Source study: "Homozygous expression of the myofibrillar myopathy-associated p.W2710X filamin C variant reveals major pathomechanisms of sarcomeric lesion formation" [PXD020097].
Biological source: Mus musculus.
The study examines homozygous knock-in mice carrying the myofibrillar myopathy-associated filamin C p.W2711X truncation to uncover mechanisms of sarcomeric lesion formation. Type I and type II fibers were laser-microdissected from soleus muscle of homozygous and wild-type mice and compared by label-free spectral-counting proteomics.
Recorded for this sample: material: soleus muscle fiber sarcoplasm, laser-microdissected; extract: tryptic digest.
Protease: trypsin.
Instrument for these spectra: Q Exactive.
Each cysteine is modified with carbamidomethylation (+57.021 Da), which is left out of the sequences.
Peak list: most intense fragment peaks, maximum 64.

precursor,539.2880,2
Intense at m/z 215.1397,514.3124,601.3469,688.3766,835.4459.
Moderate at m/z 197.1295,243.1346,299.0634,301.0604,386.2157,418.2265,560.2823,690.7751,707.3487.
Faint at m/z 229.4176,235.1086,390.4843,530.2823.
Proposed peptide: EIFSSPNRK
Match confidence: high, 99%
Next best: none found
Elemental formula: C47H76N14O15
Calculated mass: 1076.5615 Da
Explained intensity: 73%
Bonds covered: 4 of 8
From protein: Myomesin-3 (Myom3, A2ABU4)
Organism: Mus musculus
Measured neutral mass: 1076.561 Da
Order not fixed by the main ion series: E1-I2, P6-K9
Peak identities: y4 = 514.3124 | y5 = 601.3469 | y6 = 688.3766 | y7 = 835.4459 | y7(2+) = 418.2265 | b2 = 243.1346 | a2 = 215.1397 | parent-18(2+) = 530.2823 | internal-FS = 235.1086